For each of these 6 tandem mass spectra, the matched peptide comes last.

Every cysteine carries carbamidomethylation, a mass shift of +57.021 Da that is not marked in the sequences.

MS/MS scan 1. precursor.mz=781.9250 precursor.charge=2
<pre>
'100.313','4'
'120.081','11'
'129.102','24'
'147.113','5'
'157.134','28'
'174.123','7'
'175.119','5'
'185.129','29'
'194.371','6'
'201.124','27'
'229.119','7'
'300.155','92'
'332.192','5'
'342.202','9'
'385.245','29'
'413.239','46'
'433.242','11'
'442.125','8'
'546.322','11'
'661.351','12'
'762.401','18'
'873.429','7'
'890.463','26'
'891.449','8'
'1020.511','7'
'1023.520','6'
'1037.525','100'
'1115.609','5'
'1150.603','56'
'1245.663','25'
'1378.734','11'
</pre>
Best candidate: ALDIIFQTDLTGQK
P(correct): 0.99
Error: +0.2 ppm
Cleavages seen: 11 of 13
Measured neutral mass: 1561.835 Da
Peak labels: 120.08 (immonium F) | 129.10 (y1-H2O) | 147.11 (y1) | 157.13 (a2) | 185.13 (b2) | 201.12 (int(LD-CO)) | 229.12 (int(LD)) | 300.16 (b3) | 332.19 (y3) | 342.20 (int(LDI)) | 385.25 (a4) | 413.24 (b4) | 433.24 (y4) | 546.32 (y5) | 661.35 (y6) | 762.40 (y7) | 873.43 (y8-NH3) | 890.46 (y8) | 1020.51 (y9-NH3) | 1037.53 (y9) | 1150.60 (y10) | 1378.73 (y12)

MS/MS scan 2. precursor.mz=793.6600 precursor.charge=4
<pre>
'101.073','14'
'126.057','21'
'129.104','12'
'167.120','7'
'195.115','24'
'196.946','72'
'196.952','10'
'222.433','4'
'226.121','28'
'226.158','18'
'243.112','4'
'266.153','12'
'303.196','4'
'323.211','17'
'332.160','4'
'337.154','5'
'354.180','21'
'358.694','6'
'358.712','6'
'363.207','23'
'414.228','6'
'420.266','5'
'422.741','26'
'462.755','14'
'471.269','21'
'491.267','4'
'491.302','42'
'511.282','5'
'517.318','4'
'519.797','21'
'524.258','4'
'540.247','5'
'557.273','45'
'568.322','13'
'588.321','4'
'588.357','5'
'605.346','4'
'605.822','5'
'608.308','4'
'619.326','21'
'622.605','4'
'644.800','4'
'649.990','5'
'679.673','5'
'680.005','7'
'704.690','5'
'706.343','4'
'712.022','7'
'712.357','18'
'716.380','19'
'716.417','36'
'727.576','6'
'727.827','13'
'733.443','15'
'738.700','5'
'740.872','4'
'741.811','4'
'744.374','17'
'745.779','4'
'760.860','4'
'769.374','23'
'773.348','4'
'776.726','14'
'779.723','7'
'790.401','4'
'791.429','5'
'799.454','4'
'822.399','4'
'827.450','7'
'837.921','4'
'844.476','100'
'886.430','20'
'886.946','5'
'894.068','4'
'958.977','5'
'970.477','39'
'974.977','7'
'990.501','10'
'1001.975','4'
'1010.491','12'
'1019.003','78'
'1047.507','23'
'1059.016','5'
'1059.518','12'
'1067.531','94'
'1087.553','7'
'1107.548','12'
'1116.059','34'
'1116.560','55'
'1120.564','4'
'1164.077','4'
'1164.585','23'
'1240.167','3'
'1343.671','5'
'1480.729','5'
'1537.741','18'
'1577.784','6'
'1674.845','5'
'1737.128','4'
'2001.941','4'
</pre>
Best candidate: KPPPAPQQPPPPPAPHPQQHPQQHPQNQA
P(correct): 0.99
Error: +6.2 ppm
Cleavages seen: 17 of 28
Measured neutral mass: 3170.611 Da
Peak labels: 101.07 (immonium Q) | 167.12 (int(PP-CO)) | 195.12 (int(PP)) | 226.12 (int(PQ)) | 226.16 (b2) | 243.11 (int(QN)) | 266.15 (int(PPA)) | 323.21 (b3) | 332.16 (y3) | 354.18 (int(PQQ)) | 358.71 (b7^2+) | 363.21 (int(PPPA)) | 414.23 (b8-NH3^2+) | 420.27 (b4) | 422.74 (b8^2+) | 462.76 (b9-NH3^2+) | 471.27 (b9^2+) | 491.27 (int(PPAPQ)) | 491.30 (b5) | 511.28 (b10-NH3^2+) | 519.80 (b10^2+) | 524.26 (y9^2+) | 540.25 (y5-NH3) | 557.27 (y5) | 568.32 (b11^2+) | 588.32 (int(PPPAPQ)) | 588.36 (b6) | 619.33 (int(PPAPQQ)) | 679.67 (y18^3+) | 680.01 (y18^3+ iso1) | 712.02 (y19^3+) | 716.42 (b7) | 744.37 (y20^3+) | 760.86 (y13-NH3^2+) | 769.37 (y13^2+) | 776.73 (y21^3+) | 822.40 (y7) | 827.45 (b8-NH3) | 844.48 (b8) | 886.43 (y15^2+) | 970.48 (y17^2+) | 1010.49 (y18-NH3^2+) | 1019.00 (y18^2+) | 1047.51 (y9) | 1059.02 (y19-NH3^2+) | 1059.52 (y19-NH3^2+ iso1) | 1067.53 (y19^2+) | 1107.55 (y20-NH3^2+) | 1116.06 (y20^2+) | 1116.56 (y20^2+ iso1) | 1164.59 (y21^2+) | 1537.74 (y13)

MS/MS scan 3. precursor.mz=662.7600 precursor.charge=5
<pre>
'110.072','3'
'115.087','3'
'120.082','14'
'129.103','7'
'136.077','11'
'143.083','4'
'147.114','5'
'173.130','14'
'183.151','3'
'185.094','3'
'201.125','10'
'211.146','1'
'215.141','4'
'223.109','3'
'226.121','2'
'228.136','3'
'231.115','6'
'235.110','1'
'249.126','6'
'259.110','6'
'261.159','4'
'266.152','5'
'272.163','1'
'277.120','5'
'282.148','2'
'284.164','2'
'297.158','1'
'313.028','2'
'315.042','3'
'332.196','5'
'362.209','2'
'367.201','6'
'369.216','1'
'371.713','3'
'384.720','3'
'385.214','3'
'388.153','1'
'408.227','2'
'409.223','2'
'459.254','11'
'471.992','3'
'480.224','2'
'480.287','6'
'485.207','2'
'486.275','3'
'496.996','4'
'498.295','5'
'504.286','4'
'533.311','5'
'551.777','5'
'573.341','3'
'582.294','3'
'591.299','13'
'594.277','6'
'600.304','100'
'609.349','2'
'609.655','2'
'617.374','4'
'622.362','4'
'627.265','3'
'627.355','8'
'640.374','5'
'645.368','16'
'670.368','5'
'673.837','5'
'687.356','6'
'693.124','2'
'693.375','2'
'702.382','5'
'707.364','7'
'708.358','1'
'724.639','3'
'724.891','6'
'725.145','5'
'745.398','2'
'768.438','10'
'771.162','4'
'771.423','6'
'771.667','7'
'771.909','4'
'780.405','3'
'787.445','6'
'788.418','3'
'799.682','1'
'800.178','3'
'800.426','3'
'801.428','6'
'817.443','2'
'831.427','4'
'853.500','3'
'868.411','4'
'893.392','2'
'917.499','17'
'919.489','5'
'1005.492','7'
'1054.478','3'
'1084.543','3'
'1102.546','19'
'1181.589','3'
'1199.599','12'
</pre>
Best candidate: GTGTKVTVLGQPKANPTVTLFPPSSEELQANK
P(correct): 0.90
Error: +0.6 ppm
Cleavages seen: 10 of 31
Measured neutral mass: 3308.764 Da
Peak labels: 120.08 (immonium F) | 129.10 (y1-H2O) | 147.11 (y1) | 173.13 (int(VT-CO)) | 185.09 (int(PS)) | 201.13 (int(VT)) | 215.14 (int(TL)) | 226.12 (int(QP)) | 261.16 (y2) | 282.15 (int(PPS)) | 332.20 (y3) | 362.21 (int(TLF)) | 551.78 (y10^2+) | 573.34 (y5) | 591.30 (y11-H2O^2+) | 600.30 (y11^2+) | 627.27 (int(PPSSEE)) | 627.36 (b7-H2O) | 673.84 (y12^2+) | 702.38 (y6) | 831.43 (y7) | 1005.49 (y9) | 1084.54 (y10-H2O) | 1102.55 (y10) | 1181.59 (y11-H2O) | 1199.60 (y11)

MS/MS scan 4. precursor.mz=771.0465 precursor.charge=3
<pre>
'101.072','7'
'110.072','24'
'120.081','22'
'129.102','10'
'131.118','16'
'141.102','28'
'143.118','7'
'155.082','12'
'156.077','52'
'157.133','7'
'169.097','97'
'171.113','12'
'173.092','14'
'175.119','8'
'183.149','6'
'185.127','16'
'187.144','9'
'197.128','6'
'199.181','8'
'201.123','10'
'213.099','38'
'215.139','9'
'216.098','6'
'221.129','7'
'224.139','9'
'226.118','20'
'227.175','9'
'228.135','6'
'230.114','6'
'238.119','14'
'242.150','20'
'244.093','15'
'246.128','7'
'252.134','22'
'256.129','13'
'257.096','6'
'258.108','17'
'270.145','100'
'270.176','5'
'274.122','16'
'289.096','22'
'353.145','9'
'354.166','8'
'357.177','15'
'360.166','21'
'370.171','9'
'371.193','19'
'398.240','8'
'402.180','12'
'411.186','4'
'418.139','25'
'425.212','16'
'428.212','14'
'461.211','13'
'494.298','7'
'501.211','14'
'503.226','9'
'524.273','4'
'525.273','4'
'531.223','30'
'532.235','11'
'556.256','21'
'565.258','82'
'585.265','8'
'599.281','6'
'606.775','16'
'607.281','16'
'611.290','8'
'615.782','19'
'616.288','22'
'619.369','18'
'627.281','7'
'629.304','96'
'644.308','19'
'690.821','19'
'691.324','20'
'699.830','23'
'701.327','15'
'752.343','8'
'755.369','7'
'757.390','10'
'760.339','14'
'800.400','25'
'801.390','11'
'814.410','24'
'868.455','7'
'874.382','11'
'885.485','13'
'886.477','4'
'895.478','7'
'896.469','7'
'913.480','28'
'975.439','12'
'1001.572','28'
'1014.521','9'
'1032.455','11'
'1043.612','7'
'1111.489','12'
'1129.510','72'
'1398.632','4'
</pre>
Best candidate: LCQEILGVPATPGTNMPATFGH
P(correct): 0.99
Error: +1.7 ppm
Cleavages seen: 18 of 21
Measured neutral mass: 2310.118 Da
Peak labels: 101.07 (immonium Q) | 110.07 (immonium H) | 120.08 (immonium F) | 141.10 (int(PA-CO)) | 143.12 (int(LG-CO)) | 155.08 (int(PG)) | 156.08 (y1) | 169.10 (int(PA)) | 171.11 (int(LG)) | 173.09 (int(AT)) | 197.13 (int(VP)) | 199.18 (int(IL-CO)) | 213.10 (y2) | 216.10 (int(TN)) | 227.18 (int(IL)) | 230.11 (int(QE-CO)) | 238.12 (int(TPG-H2O)) | 246.13 (a2) | 252.13 (int(PAT-H2O)) | 256.13 (int(TPG)) | 258.11 (int(QE)) | 270.15 (int(PAT)) | 274.12 (b2) | 289.10 (int(CQ)) | 357.18 (int(TPGT)) | 360.17 (y3) | 370.17 (int(PGTN)) | 371.19 (int(QEI)) | 402.18 (b3) | 418.14 (int(CQE)) | 461.21 (y4) | 501.21 (int(PGTNM)) | 503.23 (a4) | 531.22 (b4) | 556.26 (y11-H2O^2+) | 565.26 (y11^2+) | 606.78 (y12-H2O^2+) | 607.28 (y12-H2O^2+ iso1) | 611.29 (y6-H2O) | 615.78 (y12^2+) | 616.29 (y12^2+ iso1) | 627.28 (b5-NH3) | 629.30 (y6) | 644.31 (b5) | 690.82 (y14-H2O^2+) | 691.32 (y14-H2O^2+ iso1) | 699.83 (y14^2+) | 757.39 (b6) | 760.34 (y7) | 814.41 (b7) | 874.38 (y8) | 885.49 (a8) | 913.48 (b8) | 975.44 (y9) | 1032.46 (y10) | 1111.49 (y11-H2O) | 1129.51 (y11)

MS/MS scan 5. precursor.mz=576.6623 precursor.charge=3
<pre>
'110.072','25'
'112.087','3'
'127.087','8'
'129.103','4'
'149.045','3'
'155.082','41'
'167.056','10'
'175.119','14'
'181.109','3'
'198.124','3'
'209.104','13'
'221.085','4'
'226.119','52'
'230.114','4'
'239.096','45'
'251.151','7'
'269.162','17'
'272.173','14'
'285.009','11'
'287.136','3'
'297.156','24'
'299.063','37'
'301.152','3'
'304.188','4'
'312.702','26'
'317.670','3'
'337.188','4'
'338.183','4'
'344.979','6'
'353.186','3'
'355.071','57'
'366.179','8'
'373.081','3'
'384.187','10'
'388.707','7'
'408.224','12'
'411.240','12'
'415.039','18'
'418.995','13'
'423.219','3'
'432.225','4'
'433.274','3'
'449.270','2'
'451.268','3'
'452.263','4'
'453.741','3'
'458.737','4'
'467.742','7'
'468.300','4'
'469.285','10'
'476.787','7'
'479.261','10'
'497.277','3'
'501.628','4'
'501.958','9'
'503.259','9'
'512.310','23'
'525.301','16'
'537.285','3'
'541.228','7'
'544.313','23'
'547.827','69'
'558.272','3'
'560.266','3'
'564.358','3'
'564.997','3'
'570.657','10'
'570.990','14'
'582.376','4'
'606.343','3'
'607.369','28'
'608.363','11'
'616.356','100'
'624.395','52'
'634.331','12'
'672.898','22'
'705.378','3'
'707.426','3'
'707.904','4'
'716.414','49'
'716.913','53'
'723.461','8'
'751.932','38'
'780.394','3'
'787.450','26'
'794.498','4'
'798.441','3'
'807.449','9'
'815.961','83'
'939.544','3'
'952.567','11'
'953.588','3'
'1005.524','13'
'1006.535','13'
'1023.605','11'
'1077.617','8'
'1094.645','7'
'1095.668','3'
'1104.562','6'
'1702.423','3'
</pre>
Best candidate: PGAASLHAASAAVPVRPR
P(correct): 0.99
Error: +3.5 ppm
Cleavages seen: 15 of 17
Measured neutral mass: 1726.965 Da
Peak labels: 110.07 (immonium H) | 112.09 (immonium R-NH3) | 127.09 (a2) | 155.08 (b2) | 175.12 (y1) | 181.11 (int(HA-CO)) | 198.12 (a3) | 209.10 (int(HA)) | 226.12 (b3) | 230.11 (int(AAS)) | 251.15 (int(LH)) | 269.16 (a4) | 272.17 (y2) | 287.14 (int(GAAS)) | 297.16 (b4) | 301.15 (int(AASA)) | 304.19 (y5-NH3^2+) | 312.70 (y5^2+) | 317.67 (b7^2+) | 338.18 (int(SLH)) | 353.19 (b8^2+) | 366.18 (b5-H2O) | 384.19 (b5) | 388.71 (b9^2+) | 423.22 (b10-H2O^2+) | 432.23 (b10^2+) | 433.27 (y8^2+) | 458.74 (b11-H2O^2+) | 467.74 (b11^2+) | 476.79 (y9^2+) | 479.26 (b6-H2O) | 497.28 (b6) | 501.63 (y15^3+) | 503.26 (b12^2+) | 512.31 (y10^2+) | 525.30 (y16^3+) | 544.31 (y17^3+) | 547.83 (y11^2+) | 570.66 (prec-H2O^3+) | 570.99 (prec-NH3^3+) | 607.37 (y5-NH3) | 616.36 (y12^2+) | 624.40 (y5) | 634.33 (b7) | 672.90 (y13^2+) | 705.38 (b8) | 707.90 (y14-NH3^2+) | 716.41 (y14^2+) | 716.91 (y14^2+ iso1) | 723.46 (y6) | 751.93 (y15^2+) | 787.45 (y16^2+) | 794.50 (y7) | 807.45 (y17-NH3^2+) | 815.96 (y17^2+) | 952.57 (y9) | 1005.52 (b12) | 1006.54 (b12 iso1) | 1023.61 (y10) | 1077.62 (y11-NH3) | 1094.65 (y11)

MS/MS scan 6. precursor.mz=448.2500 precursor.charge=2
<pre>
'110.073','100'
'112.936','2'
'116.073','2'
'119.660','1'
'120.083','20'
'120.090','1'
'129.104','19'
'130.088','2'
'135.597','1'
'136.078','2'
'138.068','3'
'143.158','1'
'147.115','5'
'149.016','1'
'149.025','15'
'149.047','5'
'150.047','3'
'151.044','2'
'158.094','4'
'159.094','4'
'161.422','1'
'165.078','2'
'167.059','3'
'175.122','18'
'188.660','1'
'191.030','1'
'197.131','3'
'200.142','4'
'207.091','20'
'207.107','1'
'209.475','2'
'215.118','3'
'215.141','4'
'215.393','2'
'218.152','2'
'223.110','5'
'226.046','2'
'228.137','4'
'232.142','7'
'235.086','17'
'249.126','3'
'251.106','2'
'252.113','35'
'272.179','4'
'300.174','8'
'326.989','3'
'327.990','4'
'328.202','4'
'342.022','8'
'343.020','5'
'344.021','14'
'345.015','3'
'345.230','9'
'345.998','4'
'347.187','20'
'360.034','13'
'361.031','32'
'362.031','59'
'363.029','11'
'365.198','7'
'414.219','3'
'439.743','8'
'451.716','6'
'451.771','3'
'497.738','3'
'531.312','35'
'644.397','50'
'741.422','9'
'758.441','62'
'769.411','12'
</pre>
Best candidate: HNIWLGR
P(correct): 0.99
Error: +3.4 ppm
Cleavages seen: 6 of 6
Measured neutral mass: 894.485 Da
Peak labels: 110.07 (immonium H) | 158.09 (y1-NH3) | 159.09 (immonium W) | 175.12 (y1) | 200.14 (int(NI-CO)) | 215.12 (y2-NH3) | 228.14 (int(NI)) | 232.14 (y2) | 235.09 (b2-NH3) | 252.11 (b2) | 272.18 (int(IW-CO)) | 300.17 (int(IW)) | 328.20 (y3-NH3) | 345.23 (y3) | 347.19 (b3-H2O) | 365.20 (b3) | 414.22 (int(NIW)) | 439.74 (prec-NH3^2+) | 531.31 (y4) | 644.40 (y5) | 758.44 (y6)

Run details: The sample is from Homo sapiens. Ion dissociation was performed by HCD.